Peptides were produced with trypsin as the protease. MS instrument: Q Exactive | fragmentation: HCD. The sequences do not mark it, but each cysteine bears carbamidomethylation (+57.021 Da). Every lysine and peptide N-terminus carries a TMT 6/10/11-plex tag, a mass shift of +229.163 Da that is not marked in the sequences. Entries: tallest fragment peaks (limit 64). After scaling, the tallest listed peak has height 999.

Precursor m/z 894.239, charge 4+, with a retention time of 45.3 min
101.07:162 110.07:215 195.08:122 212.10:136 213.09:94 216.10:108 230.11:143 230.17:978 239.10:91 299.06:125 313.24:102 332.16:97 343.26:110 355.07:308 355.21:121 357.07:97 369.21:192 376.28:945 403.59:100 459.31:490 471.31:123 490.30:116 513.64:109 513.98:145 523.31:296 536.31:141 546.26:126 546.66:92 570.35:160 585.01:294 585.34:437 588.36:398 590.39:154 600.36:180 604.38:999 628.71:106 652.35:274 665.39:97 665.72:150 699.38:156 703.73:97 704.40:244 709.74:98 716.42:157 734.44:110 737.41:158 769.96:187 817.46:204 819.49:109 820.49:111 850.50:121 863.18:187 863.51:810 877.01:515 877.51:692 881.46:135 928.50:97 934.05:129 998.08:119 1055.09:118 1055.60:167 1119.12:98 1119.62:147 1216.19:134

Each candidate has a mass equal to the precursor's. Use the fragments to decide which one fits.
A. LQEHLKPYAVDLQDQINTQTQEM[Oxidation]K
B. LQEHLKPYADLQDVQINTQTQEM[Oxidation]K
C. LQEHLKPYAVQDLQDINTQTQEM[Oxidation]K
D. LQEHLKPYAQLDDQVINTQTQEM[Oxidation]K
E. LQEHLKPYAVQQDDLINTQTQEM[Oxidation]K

Option A: LQEHLKPYAVDLQDQINTQTQEM[Oxidation]K.

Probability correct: 99%
Assigned peaks: 604.38 is b6²⁺, 230.17 is tag ion, 376.28 is y1, 877.51 is b11²⁺ iso1, 877.01 is b11²⁺, 459.31 is y2-CH4SO, 585.34 is b11³⁺ iso1, 588.36 is y3-CH4SO, 523.31 is y2, 585.01 is b11³⁺, 652.35 is y3, 110.07 is Imm-H, 817.46 is y5-CH4SO, 369.21 is b4²⁺, 769.96 is b9²⁺, 600.36 is b3, 1055.60 is b14²⁺ iso1, 101.07 is Imm-Q, 737.41 is b4, 716.42 is y4-CH4SO, 665.72 is b13³⁺ iso1, 1119.62 is b15²⁺ iso1, 513.98 is b9³⁺ iso1, 881.46 is y5, 546.26 is PYAVD internal, 471.31 is b2, 850.50 is b5, 1055.09 is b14²⁺, 734.44 is b8²⁺, 343.26 is b1, 513.64 is b9³⁺, 819.49 is b10²⁺, 1119.12 is b15²⁺, 332.16 is PYA internal, 703.73 is b14³⁺, 665.39 is b13³⁺, 546.66 is b10³⁺